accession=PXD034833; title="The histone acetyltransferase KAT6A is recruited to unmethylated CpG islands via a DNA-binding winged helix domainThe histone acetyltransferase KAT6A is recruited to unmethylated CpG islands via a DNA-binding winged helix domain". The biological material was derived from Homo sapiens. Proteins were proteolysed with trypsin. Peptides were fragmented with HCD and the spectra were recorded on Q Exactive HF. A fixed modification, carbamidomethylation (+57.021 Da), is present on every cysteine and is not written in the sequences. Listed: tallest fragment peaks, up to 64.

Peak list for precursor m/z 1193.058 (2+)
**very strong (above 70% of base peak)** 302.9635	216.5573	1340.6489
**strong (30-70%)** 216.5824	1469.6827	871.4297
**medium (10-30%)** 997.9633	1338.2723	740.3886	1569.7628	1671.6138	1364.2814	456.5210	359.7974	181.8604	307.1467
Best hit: IQESEETVEPKEDMPLPEER 0.60
Precursor neutral mass: 2384.101 Da
Labelled peaks: 740.3886: y_6, 871.4297: y_7, 1340.6489: y_11, 1469.6827: y_12